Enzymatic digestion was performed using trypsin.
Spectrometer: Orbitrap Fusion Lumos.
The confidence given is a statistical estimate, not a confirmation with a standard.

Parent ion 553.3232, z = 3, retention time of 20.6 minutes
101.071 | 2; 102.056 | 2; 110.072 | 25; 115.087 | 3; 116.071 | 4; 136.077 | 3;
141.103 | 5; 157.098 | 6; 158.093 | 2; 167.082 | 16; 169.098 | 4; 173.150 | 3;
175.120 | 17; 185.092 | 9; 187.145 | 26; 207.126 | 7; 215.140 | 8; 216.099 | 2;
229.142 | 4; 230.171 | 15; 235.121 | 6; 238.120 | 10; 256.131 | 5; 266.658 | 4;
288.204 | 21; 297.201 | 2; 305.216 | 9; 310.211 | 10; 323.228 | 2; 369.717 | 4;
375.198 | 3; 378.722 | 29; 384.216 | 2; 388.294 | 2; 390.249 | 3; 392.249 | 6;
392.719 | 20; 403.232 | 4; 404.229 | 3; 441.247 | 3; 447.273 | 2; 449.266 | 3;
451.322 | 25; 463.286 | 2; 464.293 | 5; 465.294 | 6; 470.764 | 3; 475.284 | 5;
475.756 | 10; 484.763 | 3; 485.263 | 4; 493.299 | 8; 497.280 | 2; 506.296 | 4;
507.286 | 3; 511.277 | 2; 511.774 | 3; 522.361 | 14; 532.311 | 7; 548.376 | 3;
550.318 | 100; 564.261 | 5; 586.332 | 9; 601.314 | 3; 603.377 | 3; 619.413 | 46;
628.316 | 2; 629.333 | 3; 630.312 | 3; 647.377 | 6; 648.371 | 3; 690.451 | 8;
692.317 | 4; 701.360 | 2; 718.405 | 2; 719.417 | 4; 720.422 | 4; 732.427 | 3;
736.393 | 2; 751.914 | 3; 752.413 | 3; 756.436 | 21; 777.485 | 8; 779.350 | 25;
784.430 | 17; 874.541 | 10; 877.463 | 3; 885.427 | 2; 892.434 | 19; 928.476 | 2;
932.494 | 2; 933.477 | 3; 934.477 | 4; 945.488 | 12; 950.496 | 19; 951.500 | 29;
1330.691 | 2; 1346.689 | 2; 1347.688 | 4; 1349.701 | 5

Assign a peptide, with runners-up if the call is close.
- [TMTpro]-STGPHPSAPAK[TMTpro] (0.99)

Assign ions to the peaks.
451.322 (y1), 522.361 (y2), 619.413 (y3), 310.211 (y3^2), 690.451 (y4), 777.485 (y5), 874.541 (y6), 506.296 (y7^2), 392.249 (b1), 493.299 (b2), 550.318 (b3), 647.377 (b4), 784.430 (b5), 392.719 (b5^2), 441.247 (b6^2), 484.763 (b7^2), 475.284 (b2-H2O), 532.311 (b3-H2O), 475.756 (b7-H2O^2), 511.277 (b8-H2O^2), 756.436 (a5), 141.103 (internal AP-CO), 157.098 (internal PS-CO), 167.082 (internal PS-H2O), 169.098 (internal AP), 185.092 (internal PS), 207.126 (internal PH-CO), 235.121 (internal PH), 238.120 (internal TGP-H2O), 256.131 (internal TGP), 110.072 (imm(H)), 305.216 (intact tag), 485.263 (b7^2 iso1), 511.774 (b8-H2O^2 iso1)

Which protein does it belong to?
Protein piccolo (Pclo, Q9QYX7), residues 920 to 930.